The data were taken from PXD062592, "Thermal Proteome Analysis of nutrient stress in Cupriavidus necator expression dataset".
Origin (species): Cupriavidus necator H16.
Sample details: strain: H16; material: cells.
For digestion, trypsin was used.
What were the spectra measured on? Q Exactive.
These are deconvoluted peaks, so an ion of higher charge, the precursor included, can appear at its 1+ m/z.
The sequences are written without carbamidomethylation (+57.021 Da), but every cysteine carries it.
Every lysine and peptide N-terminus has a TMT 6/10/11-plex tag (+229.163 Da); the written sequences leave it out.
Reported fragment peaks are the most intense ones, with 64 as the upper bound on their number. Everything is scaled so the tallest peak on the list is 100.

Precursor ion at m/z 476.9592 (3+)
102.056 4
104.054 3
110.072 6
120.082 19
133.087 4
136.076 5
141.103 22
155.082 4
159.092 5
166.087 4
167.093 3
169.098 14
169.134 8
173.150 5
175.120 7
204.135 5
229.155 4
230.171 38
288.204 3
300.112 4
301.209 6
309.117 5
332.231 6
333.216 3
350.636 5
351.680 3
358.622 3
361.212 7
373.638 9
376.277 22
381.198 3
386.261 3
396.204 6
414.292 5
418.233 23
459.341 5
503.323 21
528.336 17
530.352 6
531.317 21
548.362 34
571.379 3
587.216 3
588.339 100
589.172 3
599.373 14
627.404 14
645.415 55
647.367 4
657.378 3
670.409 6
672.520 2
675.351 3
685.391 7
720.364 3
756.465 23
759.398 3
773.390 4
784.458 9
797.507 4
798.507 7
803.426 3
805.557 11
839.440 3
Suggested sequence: MGIGPVPATK
ID confidence: 99%
Calculated monoisotopic mass: 1427.8576 Da
Share of listed intensity explained: 64%
Bond coverage: 8 of 9
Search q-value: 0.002
Organism: Cupriavidus necator
Measured neutral mass: 1427.856 Da
Termini: one end was not made by the enzyme
Residues the ladder does not order: A8-T9
What each peak is:
588.34: b(4)
645.42: y(4)
230.17: whole tag
548.36: y(3)
418.23: b(2)
756.47: a(6)
376.28: y(1)
141.10: int. PA-28
531.32: b(3)
503.32: a(3)
627.40: y(4)-18
169.10: int. PA
784.46: b(6)
685.39: b(5)
361.21: b(1)
530.35: y(3)-18
155.08: int. GP
333.22: a(1)
104.05: immonium M